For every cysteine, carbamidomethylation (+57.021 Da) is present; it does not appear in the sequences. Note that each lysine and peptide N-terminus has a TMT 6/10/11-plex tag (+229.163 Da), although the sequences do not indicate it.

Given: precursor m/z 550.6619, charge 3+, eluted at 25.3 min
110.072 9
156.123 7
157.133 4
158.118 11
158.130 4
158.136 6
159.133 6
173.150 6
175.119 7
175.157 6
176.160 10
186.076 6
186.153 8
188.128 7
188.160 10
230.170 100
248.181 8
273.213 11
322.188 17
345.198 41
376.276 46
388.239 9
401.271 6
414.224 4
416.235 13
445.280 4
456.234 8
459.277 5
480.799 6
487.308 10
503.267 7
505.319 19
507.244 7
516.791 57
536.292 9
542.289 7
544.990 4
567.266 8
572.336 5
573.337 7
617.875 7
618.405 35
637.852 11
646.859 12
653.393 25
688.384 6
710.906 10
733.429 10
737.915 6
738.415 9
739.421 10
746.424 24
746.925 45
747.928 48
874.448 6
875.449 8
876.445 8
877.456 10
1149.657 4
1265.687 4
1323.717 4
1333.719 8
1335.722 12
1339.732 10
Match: DASGKDIEK - 99%
Modified residues: only the fixed ones
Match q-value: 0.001
Source protein: Trafficking protein particle complex 8 (Trappc8, A0A286YCX6)
Position in protein: 784-792
Species: Mus musculus
Order taken from the database: G4-K5
Assignments: {"376.276": "y1", "505.319": "y2", "618.405": "y3", "733.429": "y4", "617.875": "y7++", "653.393": "y8++", "345.198": "b1", "416.235": "b2", "503.267": "b3", "459.277": "b5++", "516.791": "b6++", "573.337": "b7++", "637.852": "b8++", "487.308": "y2-H2O", "388.239": "a2", "544.990": "p-NH3+++", "230.170": "tag ion"}

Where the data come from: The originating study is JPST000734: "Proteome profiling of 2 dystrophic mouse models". The origin of the sample is Mus musculus. The sample: strain: C57BL/6 background; material: tibialis anterior muscle; health: mixed: healthy and Duchenne muscular dystrophy models; time: 16 weeks of age; multiplexed genotypes: wild type, mdx, mdx52 (3 mice each); fraction: IEF fraction 54. Cleavage enzyme: trypsin. Setup: Q Exactive, HCD.